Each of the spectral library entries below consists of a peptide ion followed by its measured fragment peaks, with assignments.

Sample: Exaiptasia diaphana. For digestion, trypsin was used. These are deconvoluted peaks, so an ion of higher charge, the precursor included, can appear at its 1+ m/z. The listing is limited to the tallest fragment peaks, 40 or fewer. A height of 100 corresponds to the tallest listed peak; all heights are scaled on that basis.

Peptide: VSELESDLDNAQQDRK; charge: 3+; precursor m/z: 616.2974
BEGIN PEAKS
1747.807 = 100 <y_15>
1729.781 = 39 <y_15-H2O>
1660.781 = 50 <y_14>
1632.803 = 15
1535.715 = 13
1531.737 = 60 <y_13>
1418.648 = 62 <y_12>
1400.649 = 11 <y_12-H2O>
1289.610 = 47 <y_11>
974.451 = 6 <y_8>
859.454 = 6
822.388 = 7 <y_14-NH3^2>
821.897 = 10 <y_14-H2O^2>
719.372 = 9
701.825 = 5
606.323 = 5
584.599 = 6
555.798 = 5
544.272 = 6 <y_9^2>
516.910 = 5
512.576 = 8
486.273 = 6
485.772 = 5
316.150 = 8 <b_3>
303.213 = 7 <y_2>
298.140 = 12 <b_3-H2O>
246.182 = 6
243.134 = 5 <EL internal>
217.082 = 11 <SE internal>
216.088 = 9
192.078 = 5
187.108 = 12 <b_2>
169.097 = 5 <b_2-H2O>
159.113 = 10 <a_2>
147.113 = 8 <y_1>
136.062 = 13
129.102 = 5 <y_1-H2O>
126.031 = 5
112.051 = 12
102.055 = 6 <Imm-E>
END PEAKS
Posterior probability: 99%

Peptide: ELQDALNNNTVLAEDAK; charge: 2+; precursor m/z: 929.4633
BEGIN PEAKS
1487.734 = 51 <y_14>
1372.718 = 11 <y_13>
1301.670 = 71 <y_12>
1205.675 = 28
1190.606 = 11
1188.586 = 100 <y_11>
1171.565 = 14 <y_11-NH3>
1074.545 = 63 <y_10>
960.517 = 13
846.449 = 14 <y_8>
799.881 = 9 <y_15-NH3^2>
745.410 = 17 <y_7>
646.340 = 56 <y_6>
557.256 = 16 <b_5>
539.247 = 23 <b_5-H2O>
533.258 = 51 <y_5>
468.209 = 49 <b_4-H2O>
462.218 = 27 <y_4>
429.196 = 7 <LAED internal>
357.173 = 6 <LQD internal>
353.182 = 23 <b_3-H2O>
333.176 = 20 <y_3>
316.114 = 8 <AED internal>
315.129 = 10 <QDA internal>
311.100 = 22
293.090 = 29
275.079 = 13
270.074 = 8
252.063 = 44
244.093 = 18 <QD internal>
218.150 = 15 <y_2>
215.139 = 18 <a_2>
186.076 = 10
168.066 = 14
152.057 = 14
150.031 = 11
138.055 = 10
126.055 = 7
126.031 = 31
101.071 = 10 <Imm-Q>
END PEAKS
Posterior probability: 99%

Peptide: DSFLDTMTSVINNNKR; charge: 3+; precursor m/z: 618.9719
BEGIN PEAKS
1652.841 = 35 <y_14>
1505.771 = 71 <y_13>
1487.760 = 11 <y_13-H2O>
1392.689 = 100 <y_12>
1375.676 = 13
1277.661 = 34 <y_11>
1176.615 = 6 <y_10>
1045.577 = 39 <y_9>
944.528 = 26 <y_8>
857.496 = 9 <y_7>
758.427 = 28 <y_6>
645.341 = 15 <y_5>
617.258 = 2
600.772 = 2
600.723 = 2
588.813 = 12 <y_10^2>
582.761 = 8
552.248 = 2
534.761 = 2
531.300 = 3 <y_4>
522.985 = 6
504.975 = 10
504.789 = 3
480.811 = 2
464.292 = 2
435.323 = 3
350.135 = 9 <b_3>
334.003 = 2
332.124 = 28 <b_3-H2O>
330.167 = 6 <LDT internal>
304.128 = 2
233.165 = 12
175.119 = 3 <y_1>
175.071 = 9 <a_2>
146.995 = 3
146.989 = 4
146.976 = 2
130.050 = 3
120.081 = 45 <Imm-F>
112.050 = 3
END PEAKS
Posterior probability: 99%